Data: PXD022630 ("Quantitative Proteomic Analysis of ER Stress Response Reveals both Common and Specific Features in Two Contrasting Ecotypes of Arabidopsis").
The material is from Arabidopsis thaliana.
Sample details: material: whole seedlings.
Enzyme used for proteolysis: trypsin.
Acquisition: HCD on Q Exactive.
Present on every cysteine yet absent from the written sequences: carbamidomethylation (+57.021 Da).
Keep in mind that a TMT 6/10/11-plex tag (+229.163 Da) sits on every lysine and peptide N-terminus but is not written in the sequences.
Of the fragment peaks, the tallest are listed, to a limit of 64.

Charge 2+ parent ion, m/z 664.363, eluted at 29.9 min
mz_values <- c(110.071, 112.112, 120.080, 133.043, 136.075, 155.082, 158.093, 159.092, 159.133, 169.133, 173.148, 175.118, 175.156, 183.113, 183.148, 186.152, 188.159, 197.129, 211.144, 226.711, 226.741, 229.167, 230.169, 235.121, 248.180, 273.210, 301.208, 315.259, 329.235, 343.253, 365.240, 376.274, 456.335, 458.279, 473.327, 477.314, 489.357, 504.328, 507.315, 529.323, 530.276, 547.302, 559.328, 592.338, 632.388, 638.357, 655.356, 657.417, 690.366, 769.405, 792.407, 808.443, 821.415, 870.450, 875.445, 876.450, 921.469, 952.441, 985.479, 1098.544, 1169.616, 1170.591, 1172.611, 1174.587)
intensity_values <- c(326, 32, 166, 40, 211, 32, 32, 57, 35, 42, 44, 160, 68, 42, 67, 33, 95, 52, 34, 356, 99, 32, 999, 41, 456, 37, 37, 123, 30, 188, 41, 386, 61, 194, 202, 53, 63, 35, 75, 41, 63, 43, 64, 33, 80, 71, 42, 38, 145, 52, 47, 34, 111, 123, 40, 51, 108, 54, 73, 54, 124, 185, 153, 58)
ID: LDTMMMK (confident)
Modifications: only the fixed ones
Elemental formula: C51[13C]8H104N10[15N]2O15S3
Cleavages seen: 6 of 6
Peaks accounted for: y1 at 376.274; y2 at 507.315; y3 at 638.357; y4 at 769.405; y5 at 870.450; y6 at 985.479; b1 at 343.253; b2 at 458.279; b3 at 559.328; b4 at 690.366; b5 at 821.415; b6 at 952.441; a1 at 315.259; p-H2O 2+ at 655.356; cleaved tag at 230.169